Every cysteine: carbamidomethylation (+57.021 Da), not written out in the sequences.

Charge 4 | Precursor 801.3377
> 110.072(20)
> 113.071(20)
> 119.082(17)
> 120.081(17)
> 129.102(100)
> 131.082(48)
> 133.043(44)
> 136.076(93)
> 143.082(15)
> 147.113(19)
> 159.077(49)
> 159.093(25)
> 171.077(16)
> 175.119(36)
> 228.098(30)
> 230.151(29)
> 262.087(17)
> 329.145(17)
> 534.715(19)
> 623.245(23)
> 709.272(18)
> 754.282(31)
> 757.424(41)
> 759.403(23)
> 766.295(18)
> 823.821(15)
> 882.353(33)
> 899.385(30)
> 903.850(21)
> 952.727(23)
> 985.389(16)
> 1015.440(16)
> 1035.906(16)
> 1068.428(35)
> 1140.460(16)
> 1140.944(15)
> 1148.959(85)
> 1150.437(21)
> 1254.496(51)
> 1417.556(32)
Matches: no reliable match
Observed mass: 3201.322 Da

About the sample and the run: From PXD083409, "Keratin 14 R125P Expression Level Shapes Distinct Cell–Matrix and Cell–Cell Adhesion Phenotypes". This one is from Homo sapiens. The study asks how the expression level of the dominant keratin 14 R125P mutation, which causes epidermolysis bullosa simplex, reshapes the adhesome and matrisome. Integrin adhesion complexes were isolated from isogenic human keratinocyte lines expressing defined ratios of wild-type and mutant K14 and quantified by label-free spectral-count proteomics. Recorded for this sample: material: integrin adhesion complexes from keratinocytes; time: 72 h culture; extract: DTBP-crosslinked integrin adhesion complex isolation, in-gel trypsin digestion. Enzymatic digestion was performed using trypsin. The instrument was Q Exactive HF.